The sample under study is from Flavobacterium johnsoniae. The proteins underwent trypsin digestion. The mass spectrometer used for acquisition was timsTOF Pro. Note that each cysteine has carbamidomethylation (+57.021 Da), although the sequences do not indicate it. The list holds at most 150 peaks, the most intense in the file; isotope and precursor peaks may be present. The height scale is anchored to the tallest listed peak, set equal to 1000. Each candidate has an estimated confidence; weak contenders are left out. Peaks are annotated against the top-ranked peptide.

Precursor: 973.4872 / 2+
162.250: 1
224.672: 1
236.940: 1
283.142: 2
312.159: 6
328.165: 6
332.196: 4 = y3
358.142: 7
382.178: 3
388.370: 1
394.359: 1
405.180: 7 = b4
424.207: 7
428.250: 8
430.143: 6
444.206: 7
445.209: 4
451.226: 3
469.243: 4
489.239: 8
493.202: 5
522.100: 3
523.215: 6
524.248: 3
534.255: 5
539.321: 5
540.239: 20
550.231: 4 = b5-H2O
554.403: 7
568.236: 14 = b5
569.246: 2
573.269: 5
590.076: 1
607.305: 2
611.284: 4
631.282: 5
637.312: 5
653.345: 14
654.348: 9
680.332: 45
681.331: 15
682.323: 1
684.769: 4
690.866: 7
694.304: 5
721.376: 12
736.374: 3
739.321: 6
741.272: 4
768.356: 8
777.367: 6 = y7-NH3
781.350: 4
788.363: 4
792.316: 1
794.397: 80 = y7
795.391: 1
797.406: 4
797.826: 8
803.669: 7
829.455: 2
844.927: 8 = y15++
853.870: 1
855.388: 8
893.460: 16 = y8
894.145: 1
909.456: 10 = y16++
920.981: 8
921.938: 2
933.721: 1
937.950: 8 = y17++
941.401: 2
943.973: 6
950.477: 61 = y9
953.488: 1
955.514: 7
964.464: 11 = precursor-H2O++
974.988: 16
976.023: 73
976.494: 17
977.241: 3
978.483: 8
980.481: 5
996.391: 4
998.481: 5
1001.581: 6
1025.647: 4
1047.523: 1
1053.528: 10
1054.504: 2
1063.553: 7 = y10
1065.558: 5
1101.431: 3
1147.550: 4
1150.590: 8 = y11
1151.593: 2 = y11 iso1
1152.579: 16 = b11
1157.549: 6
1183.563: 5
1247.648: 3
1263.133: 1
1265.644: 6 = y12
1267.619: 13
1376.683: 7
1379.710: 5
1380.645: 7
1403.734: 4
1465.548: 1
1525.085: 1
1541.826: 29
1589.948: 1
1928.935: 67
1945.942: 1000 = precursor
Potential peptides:
1. AGEFYIDSLGVNPNHQGK, 90%
Modifications: none; Calculated mass: 1944.9330 Da; Explained intensity: 66%; Bonds covered: 12 of 17; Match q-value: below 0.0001; Protein's organism: Flavobacterium johnsoniae; Measured neutral mass: 1944.960 Da; Residues whose order the peaks leave open: N12-H15, Q16-K18